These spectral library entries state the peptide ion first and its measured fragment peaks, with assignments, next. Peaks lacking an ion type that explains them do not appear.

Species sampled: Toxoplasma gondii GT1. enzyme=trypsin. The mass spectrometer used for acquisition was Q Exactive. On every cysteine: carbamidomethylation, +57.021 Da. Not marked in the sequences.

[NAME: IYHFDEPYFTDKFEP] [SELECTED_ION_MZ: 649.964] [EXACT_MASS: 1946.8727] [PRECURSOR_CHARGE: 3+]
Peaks
[805.349] 100 b6
[414.212] 74 b3
[136.075] 55 imm. Y
[676.307] 54 b5
[451.704] 54 b7^2
[492.243] 44 int(FTDK)
[227.102] 43 y2-18
[1065.470] 31 b8
[529.204] 28 int(HFDE)
[736.346] 22 y6
[400.160] 22 int(HFD)
[561.286] 19 b4
[563.223] 17 int(YHFD)
[902.407] 16 b7
[883.423] 16 y7
[345.176] 16 int(TDK)
[658.296] 14 b5-18
Conf.: 0.99

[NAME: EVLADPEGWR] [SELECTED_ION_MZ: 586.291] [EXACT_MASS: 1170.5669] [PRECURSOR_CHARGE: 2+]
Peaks
[644.315] 100 y5
[86.097] 50 imm. L/I
[201.123] 36 a2
[229.118] 20 b2
[830.381] 19 y7
[759.342] 19 y6
[943.463] 18 y8
[324.192] 14 b3-18
[418.220] 11 y3
[300.156] 10 int(LAD)
[322.661] 9 y5^2
[175.119] 6 y1
[102.056] 5 a1
[211.108] 5 b2-18
[157.133] 5 int(LA-28)
[185.129] 5 int(LA)
[159.076] 4 int(AD-28)
[84.045] 4 imm. E-18
[627.286] 4 y5-17
[342.203] 3 b3
[187.071] 3 int(AD)
[547.264] 3 y4
[626.306] 2 y5-18
[159.092] 2 imm. W
[227.103] 2 int(PE)
[199.108] 2 int(PE-28)
[395.228] 2 b4-18
[185.093] 2 int(DP-28)
[380.172] 1 y6^2
[742.320] 1 y6-17
[213.085] 1 int(DP)
Conf.: 0.99